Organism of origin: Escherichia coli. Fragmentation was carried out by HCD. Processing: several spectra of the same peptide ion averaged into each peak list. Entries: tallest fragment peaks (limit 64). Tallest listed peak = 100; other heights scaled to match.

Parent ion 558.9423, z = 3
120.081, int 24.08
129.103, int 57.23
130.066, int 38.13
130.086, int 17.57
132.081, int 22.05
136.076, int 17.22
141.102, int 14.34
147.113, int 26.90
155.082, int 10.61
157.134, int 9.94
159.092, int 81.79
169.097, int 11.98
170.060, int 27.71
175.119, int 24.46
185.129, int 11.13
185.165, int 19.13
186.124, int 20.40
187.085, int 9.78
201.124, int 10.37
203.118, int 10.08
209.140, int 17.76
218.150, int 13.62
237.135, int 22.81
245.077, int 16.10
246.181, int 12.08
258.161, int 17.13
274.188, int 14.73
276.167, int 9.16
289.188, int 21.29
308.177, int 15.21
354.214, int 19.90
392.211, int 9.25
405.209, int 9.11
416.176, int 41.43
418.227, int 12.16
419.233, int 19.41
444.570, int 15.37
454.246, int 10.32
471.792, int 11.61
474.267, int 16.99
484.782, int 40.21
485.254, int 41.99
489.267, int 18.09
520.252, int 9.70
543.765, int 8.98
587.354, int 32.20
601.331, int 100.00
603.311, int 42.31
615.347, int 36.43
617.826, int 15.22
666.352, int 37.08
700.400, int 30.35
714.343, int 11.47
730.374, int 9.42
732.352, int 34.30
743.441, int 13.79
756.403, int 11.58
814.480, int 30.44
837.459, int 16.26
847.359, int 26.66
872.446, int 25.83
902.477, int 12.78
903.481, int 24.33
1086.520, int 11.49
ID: W[+58.0055]VKVEGWENAEAAK
Probability correct: 0.99
Molecular formula: C76H111N19O24
Calculated mass: 1673.8049 Da
Share of listed intensity explained: 25%
Cleavages seen: 7 of 13
Source protein: Inorganic pyrophosphatase (ppa, P0A7A9)
Species: Escherichia coli
Order not shown by the fragments: W1-W7
Ion assignments: 129.10 y1-18 | 130.09 y1-17 | 147.11 y1 | 159.09 W immonium | 201.12 y2-17 | 218.15 y2 | 289.19 y3 | 418.23 y4 | 454.25 b3-18 | 489.27 y5 | 603.31 y6 | 714.34 y7-18 | 732.35 y7